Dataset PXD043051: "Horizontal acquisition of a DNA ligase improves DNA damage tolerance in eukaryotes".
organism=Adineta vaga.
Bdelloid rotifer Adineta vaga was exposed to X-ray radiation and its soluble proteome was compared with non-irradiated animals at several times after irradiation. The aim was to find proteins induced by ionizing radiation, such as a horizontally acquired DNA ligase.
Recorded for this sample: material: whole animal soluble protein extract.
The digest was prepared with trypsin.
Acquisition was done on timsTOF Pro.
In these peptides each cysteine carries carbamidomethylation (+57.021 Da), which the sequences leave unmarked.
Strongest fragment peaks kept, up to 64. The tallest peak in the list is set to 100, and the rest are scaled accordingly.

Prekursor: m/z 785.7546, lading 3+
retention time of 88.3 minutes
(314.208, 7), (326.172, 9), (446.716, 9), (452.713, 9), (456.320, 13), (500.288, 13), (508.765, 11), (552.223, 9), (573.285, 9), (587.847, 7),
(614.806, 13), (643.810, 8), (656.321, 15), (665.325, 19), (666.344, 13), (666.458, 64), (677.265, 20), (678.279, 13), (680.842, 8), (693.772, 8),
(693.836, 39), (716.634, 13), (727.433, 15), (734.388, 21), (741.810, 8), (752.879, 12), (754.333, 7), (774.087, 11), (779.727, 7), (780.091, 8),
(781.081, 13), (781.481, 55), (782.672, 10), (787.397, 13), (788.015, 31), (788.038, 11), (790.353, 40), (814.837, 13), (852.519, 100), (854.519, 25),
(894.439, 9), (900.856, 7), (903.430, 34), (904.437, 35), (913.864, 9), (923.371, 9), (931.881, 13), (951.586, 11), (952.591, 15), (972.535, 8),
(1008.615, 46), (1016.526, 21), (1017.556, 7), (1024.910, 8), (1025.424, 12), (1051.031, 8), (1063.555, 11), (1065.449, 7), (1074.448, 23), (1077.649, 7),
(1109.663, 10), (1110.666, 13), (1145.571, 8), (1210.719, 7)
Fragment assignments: 456.320 y4 | 666.458 y6 | 781.481 y7 | 852.519 y8 | 951.586 y9 | 1008.615 y10 | 1109.663 y11 | 1210.719 y12 | 677.265 b5 | 790.353 b6 | 903.430 b7 | 1016.526 b8 | 508.765 b8^2 | 1145.571 b9 | 573.285 b9^2 | 614.806 b10-18^2 | 665.325 b11-18^2 | 693.836 b12-18^2 | 780.091 precursor-17^3 | 326.172 internal DPL | 904.437 b7 iso1 | 1110.666 y11 iso1
Putative peptide: NHFDYILLETTGVADPLPIVK (very high)
Mods: none; Formula: C110H171N25O32; Theoretical neutral mass: 2354.2522 Da; Precursor error: -4.3 ppm; Explained intensity: 55%; Cleavages seen: 12 of 20; Residues whose order the peaks leave open: N1-Y5, P16-L17, P18-K21